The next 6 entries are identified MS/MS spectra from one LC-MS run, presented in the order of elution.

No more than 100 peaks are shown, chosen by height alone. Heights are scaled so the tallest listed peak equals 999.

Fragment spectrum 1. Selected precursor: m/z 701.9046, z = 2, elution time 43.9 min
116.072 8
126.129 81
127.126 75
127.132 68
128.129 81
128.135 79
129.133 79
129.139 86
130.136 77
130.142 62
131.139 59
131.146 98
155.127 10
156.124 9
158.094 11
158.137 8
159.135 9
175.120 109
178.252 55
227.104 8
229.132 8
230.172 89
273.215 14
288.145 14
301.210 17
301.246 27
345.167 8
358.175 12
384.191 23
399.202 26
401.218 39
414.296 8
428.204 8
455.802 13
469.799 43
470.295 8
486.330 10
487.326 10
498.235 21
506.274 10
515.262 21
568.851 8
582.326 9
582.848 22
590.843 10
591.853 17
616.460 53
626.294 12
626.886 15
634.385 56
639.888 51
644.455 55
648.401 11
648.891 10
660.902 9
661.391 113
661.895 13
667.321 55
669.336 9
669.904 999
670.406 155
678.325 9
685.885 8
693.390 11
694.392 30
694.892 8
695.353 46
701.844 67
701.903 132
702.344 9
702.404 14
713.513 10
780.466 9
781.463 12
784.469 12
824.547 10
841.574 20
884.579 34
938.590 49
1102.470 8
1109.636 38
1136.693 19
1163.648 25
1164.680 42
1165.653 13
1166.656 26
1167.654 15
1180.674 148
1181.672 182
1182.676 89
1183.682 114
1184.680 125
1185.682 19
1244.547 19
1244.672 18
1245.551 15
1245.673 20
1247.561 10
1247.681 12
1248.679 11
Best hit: (tmt)-GK(tmt)PM(ox)NPER
ID confidence: very likely
Calculated mass: 1401.7804 Da
Mass error: +10.1 ppm
Intensity explained: 29%
Ions assigned:
175.12  y1
401.22  y3
515.26  y4
644.46  b2
158.09  y1-NH3
384.19  y3-NH3
498.24  y4-NH3
1164.68  b7-CH4SO
616.46  a2
713.51  a3
693.39  parent-NH3 2+
230.17  cleaved tag
126.13  tag reporter
127.13  tag reporter
127.13  tag reporter
128.13  tag reporter
128.14  tag reporter
129.13  tag reporter
129.14  tag reporter
130.14  tag reporter
130.14  tag reporter
131.14  tag reporter
131.15  tag reporter

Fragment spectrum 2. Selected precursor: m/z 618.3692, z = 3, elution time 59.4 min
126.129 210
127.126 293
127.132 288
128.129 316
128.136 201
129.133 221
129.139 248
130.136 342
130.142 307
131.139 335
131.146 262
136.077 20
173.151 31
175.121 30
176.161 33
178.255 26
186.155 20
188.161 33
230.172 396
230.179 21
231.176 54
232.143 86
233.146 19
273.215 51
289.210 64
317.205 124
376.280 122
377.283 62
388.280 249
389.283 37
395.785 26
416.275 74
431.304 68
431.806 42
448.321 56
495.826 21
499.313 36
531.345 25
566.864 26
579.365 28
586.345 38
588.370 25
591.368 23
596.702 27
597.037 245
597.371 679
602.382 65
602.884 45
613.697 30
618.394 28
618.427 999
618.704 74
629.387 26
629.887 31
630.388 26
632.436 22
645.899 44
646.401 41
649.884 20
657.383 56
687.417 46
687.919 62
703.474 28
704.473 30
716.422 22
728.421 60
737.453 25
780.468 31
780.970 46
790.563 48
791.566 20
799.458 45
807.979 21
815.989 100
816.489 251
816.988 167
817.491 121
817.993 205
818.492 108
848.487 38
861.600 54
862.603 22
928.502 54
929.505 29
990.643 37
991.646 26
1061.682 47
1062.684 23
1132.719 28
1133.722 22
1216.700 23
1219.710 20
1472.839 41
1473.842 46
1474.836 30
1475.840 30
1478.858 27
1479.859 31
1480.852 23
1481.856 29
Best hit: (tmt)-SVM(ox)SAAAEAGK(tmt)K(tmt)
ID confidence: near certain
Calculated mass: 1852.0697 Da
Mass error: +8.7 ppm
Intensity explained: 57%
Ions assigned:
376.28  y1
790.56  y3
395.79  y3 2+
861.60  y4
431.30  y4 2+
990.64  y5
495.83  y5 2+
1061.68  y6
531.35  y6 2+
1132.72  y7
566.86  y7 2+
602.38  y8 2+
645.90  y9 2+
317.21  b1
416.28  b2
499.31  b3-CH4SO
586.35  b4-CH4SO
657.38  b5-CH4SO
728.42  b6-CH4SO
799.46  b7-CH4SO
928.50  b8-CH4SO
289.21  a1
388.28  a2
597.04  parent-CH4SO 3+
230.17  cleaved tag
126.13  tag reporter
127.13  tag reporter
127.13  tag reporter
128.13  tag reporter
128.14  tag reporter
129.13  tag reporter
129.14  tag reporter
130.14  tag reporter
130.14  tag reporter
131.14  tag reporter
131.15  tag reporter
231.18  cleaved tag 13C
377.28  y1 13C
389.28  a2 13C
431.81  y4 2+ 13C
602.88  y8 2+ 13C
646.40  y9 2+ 13C
791.57  y3 13C
862.60  y4 13C
929.51  b8-CH4SO 13C
991.65  y5 13C
1062.68  y6 13C
1133.72  y7 13C

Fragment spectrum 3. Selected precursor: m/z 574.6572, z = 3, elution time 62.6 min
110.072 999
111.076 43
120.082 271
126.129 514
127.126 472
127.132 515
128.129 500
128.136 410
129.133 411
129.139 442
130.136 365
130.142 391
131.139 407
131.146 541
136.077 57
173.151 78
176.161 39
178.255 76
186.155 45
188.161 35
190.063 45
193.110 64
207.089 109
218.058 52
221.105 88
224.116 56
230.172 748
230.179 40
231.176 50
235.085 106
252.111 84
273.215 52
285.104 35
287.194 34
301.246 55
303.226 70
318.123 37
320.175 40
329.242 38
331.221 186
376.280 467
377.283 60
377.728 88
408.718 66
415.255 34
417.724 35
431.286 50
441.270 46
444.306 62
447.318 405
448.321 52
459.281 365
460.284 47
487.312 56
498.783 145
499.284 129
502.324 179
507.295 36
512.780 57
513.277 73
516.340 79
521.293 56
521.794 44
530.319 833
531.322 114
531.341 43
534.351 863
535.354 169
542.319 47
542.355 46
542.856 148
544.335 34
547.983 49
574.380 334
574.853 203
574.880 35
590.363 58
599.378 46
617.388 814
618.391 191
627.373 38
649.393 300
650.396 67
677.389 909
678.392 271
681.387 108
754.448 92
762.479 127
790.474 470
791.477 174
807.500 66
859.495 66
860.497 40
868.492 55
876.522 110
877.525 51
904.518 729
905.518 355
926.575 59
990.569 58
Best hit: (tmt)-TQAFLNHM(ox)SAK(tmt)
ID confidence: near certain
Calculated mass: 1720.9336 Da
Mass error: +9.4 ppm
Intensity explained: 84%
Ions assigned:
376.28  y1
447.32  y2
534.35  y3
681.39  y4
331.22  b1
459.28  b2
530.32  b3
677.39  b4
790.47  b5
904.52  b6
521.29  b7 2+
516.34  y3-H2O
617.39  y4-CH4SO
754.45  y5-CH4SO
868.49  y6-CH4SO
441.27  b2-H2O
512.78  b7-NH3 2+
303.23  a1
431.29  a2
502.32  a3
649.39  a4
762.48  a5
876.52  a6
224.12  internal-NH-CO
252.11  internal-NH
285.10  internal-HM(ox)
110.07  imm(H)
120.08  imm(F)
230.17  cleaved tag
126.13  tag reporter
127.13  tag reporter
127.13  tag reporter
128.13  tag reporter
128.14  tag reporter
129.13  tag reporter
129.14  tag reporter
130.14  tag reporter
130.14  tag reporter
131.14  tag reporter
131.15  tag reporter
111.08  imm(H) 13C
231.18  cleaved tag 13C
377.28  y1 13C
448.32  y2 13C
460.28  b2 13C
513.28  b7-NH3 2+ 13C
521.79  b7 2+ 13C
531.32  b3 13C
535.35  y3 13C
618.39  y4-CH4SO 13C
650.40  a4 13C
678.39  b4 13C
791.48  b5 13C
877.53  a6 13C
905.52  b6 13C

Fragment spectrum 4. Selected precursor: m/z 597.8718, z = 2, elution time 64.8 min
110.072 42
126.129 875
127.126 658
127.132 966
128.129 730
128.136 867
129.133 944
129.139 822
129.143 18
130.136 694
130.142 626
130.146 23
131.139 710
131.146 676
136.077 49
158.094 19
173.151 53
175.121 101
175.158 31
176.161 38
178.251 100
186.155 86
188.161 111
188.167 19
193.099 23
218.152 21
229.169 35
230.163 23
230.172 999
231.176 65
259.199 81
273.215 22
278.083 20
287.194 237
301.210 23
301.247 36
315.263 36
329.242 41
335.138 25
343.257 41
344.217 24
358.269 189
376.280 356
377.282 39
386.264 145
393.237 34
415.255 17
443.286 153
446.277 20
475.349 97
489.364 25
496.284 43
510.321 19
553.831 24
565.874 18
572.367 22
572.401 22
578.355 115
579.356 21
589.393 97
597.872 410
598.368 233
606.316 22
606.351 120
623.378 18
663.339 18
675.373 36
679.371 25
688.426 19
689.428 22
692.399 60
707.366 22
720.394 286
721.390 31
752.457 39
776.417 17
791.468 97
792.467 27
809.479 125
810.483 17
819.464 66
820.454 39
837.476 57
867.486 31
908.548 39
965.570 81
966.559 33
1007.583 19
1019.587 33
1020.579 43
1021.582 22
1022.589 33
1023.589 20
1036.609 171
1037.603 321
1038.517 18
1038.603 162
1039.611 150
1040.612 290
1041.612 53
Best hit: (tmt)-GVGYNVK(tmt)
ID confidence: near certain
Calculated mass: 1193.7174 Da
Mass error: +9.7 ppm
Intensity explained: 81%
Ions assigned:
376.28  y1
475.35  y2
589.39  y3
752.46  y4
809.48  y5
908.55  y6
287.19  b1
386.26  b2
443.29  b3
606.35  b4
720.39  b5
819.46  b6
572.37  y3-NH3
259.20  a1
358.27  a2
578.36  a4
692.40  a5
791.47  a6
597.87  parent 2+
335.14  internal-GYN
136.08  imm(Y)
230.17  cleaved tag
126.13  tag reporter
127.13  tag reporter
127.13  tag reporter
128.13  tag reporter
128.14  tag reporter
129.13  tag reporter
129.14  tag reporter
129.14  tag reporter
130.14  tag reporter
130.14  tag reporter
130.15  tag reporter
131.14  tag reporter
131.15  tag reporter
231.18  cleaved tag 13C
377.28  y1 13C
579.36  a4 13C
598.37  parent 2+ 13C
792.47  a6 13C
810.48  y5 13C

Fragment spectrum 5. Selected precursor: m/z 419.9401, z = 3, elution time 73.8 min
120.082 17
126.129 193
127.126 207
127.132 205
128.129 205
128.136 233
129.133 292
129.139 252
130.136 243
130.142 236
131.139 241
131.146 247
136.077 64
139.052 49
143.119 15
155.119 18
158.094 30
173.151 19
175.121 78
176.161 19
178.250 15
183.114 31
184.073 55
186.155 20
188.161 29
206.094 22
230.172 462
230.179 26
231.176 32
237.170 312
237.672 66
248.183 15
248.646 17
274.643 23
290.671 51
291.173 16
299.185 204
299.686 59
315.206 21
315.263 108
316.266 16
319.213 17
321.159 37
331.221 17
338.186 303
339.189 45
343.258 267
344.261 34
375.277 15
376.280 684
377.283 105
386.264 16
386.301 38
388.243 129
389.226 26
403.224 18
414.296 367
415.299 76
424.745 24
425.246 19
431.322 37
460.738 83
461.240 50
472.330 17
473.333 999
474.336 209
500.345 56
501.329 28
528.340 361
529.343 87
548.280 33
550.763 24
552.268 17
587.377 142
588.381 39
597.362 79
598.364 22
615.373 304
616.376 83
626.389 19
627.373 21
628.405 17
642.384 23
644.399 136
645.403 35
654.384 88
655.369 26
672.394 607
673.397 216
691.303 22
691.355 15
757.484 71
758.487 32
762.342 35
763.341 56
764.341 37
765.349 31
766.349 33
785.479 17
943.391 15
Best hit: (tmt)-LANSGLPK(tmt)
ID confidence: near certain
Calculated mass: 1256.7858 Da
Mass error: +10.0 ppm
Intensity explained: 80%
Ions assigned:
376.28  y1
473.33  y2
237.17  y2 2+
343.26  b1
414.30  b2
528.34  b3
615.37  b4
672.39  b5
785.48  b6
597.36  b4-H2O
654.38  b5-H2O
655.37  b5-NH3
315.26  a1
386.30  a2
500.35  a3
587.38  a4
644.40  a5
757.48  a6
230.17  cleaved tag
126.13  tag reporter
127.13  tag reporter
127.13  tag reporter
128.13  tag reporter
128.14  tag reporter
129.13  tag reporter
129.14  tag reporter
130.14  tag reporter
130.14  tag reporter
131.14  tag reporter
131.15  tag reporter
231.18  cleaved tag 13C
237.67  y2 2+ 13C
316.27  a1 13C
344.26  b1 13C
377.28  y1 13C
415.30  b2 13C
474.34  y2 13C
529.34  b3 13C
588.38  a4 13C
598.36  b4-H2O 13C
616.38  b4 13C
645.40  a5 13C
673.40  b5 13C
758.49  a6 13C

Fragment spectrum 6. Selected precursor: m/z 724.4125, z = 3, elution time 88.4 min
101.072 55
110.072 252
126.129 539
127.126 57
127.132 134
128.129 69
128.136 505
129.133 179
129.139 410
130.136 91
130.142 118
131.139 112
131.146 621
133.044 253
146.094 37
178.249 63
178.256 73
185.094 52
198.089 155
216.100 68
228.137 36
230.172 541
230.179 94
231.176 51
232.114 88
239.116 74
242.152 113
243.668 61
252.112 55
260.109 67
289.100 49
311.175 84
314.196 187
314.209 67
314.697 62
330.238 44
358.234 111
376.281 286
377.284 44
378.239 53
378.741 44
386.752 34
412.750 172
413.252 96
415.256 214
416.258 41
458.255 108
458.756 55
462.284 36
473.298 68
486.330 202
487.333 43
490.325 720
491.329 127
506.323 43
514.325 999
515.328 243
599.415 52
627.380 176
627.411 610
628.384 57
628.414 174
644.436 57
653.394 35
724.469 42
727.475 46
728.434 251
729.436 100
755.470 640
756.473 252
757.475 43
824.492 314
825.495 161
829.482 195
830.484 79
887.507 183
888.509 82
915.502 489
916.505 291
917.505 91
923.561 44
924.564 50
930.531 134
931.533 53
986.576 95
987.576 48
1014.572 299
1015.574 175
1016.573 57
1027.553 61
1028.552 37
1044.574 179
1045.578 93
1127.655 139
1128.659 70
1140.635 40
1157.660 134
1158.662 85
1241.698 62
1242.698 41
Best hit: (tmt)-QGVIQC(cam)VLNTTTHNK(tmt)
ID confidence: near certain
Calculated mass: 2170.1934 Da
Mass error: +10.2 ppm
Intensity explained: 88%
Ions assigned:
376.28  y1
490.33  y2
627.38  y3
314.20  y3 2+
728.43  y4
829.48  y5
930.53  y6
1044.57  y7
1157.66  y8
358.23  b1
415.26  b2
514.33  b3
627.41  b4
755.47  b5
915.50  b6
1014.57  b7
1127.66  b8
1241.70  b9
473.30  y2-NH3
1027.55  y7-NH3
1140.64  y8-NH3
330.24  a1
486.33  a3
599.42  a4
727.48  a5
887.51  a6
986.58  a7
198.09  internal-NT-H2O
216.10  internal-NT
228.14  internal-LN
232.11  internal-C(cam)V-CO
239.12  internal-TH
242.15  internal-IQ
252.11  internal-HN
260.11  internal-C(cam)V
289.10  internal-QC(cam)
101.07  imm(Q)
110.07  imm(H)
133.04  imm(C(cam))
230.17  cleaved tag
126.13  tag reporter
127.13  tag reporter
127.13  tag reporter
128.13  tag reporter
128.14  tag reporter
129.13  tag reporter
129.14  tag reporter
130.14  tag reporter
130.14  tag reporter
131.14  tag reporter
131.15  tag reporter
231.18  cleaved tag 13C
314.70  y3 2+ 13C
377.28  y1 13C
416.26  b2 13C
487.33  a3 13C
491.33  y2 13C
515.33  b3 13C
628.38  y3 13C
628.41  b4 13C
729.44  y4 13C
756.47  b5 13C
757.48  b5 13C2
830.48  y5 13C
888.51  a6 13C
916.51  b6 13C
917.51  b6 13C2
931.53  y6 13C
987.58  a7 13C
1015.57  b7 13C
1016.57  b7 13C2
1028.55  y7-NH3 13C
1045.58  y7 13C
1128.66  b8 13C
1158.66  y8 13C
1242.70  b9 13C

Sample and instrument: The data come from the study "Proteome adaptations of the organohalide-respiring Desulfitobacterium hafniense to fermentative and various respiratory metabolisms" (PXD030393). Biological source: Desulfitobacterium hafniense DCB-2. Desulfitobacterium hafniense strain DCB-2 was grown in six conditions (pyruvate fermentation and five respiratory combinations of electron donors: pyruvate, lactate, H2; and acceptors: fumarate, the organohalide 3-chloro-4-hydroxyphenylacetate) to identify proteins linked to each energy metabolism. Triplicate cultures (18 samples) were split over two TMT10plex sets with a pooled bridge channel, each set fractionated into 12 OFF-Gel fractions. Conditions of this sample: strain: DCB-2; material: cells; extract: OFF-Gel peptide fraction; fraction: 12. The digest was prepared with trypsin. The mass spectrometer used was Orbitrap Fusion Lumos, with HCD as the fragmentation method.